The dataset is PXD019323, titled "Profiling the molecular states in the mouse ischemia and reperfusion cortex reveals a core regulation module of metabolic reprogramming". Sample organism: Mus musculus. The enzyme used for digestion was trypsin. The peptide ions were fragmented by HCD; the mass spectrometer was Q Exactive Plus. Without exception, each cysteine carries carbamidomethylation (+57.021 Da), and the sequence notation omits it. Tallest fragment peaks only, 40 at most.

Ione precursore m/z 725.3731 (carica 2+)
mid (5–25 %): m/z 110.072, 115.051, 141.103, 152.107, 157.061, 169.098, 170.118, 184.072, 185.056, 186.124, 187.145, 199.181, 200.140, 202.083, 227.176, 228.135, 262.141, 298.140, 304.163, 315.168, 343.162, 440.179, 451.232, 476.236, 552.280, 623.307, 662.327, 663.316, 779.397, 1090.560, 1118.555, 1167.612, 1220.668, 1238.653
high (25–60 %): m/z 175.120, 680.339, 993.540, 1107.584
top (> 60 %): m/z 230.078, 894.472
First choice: DNINVK(+86.04)QTFER
Confidence in the match: 90%
Alternative assignments: nothing close
Calculated monoisotopic mass: 1448.7260 Da
Neutral mass: 1448.732 Da
Residues whose order the peaks leave open: D1-N2
Annotated peaks:
ion	m/z
y1	175.120
NI-CO internal	200.140
a2	202.083
NI internal	228.135
b2	230.078
y2	304.163
a3	315.168
b3	343.162
b4-NH3	440.179
y3	451.232
y4	552.280
y5-H2O	662.327
y5-NH3	663.316
y5	680.339
y6	894.472
y7	993.540
y8-NH3	1090.560
y8	1107.584
y9	1220.668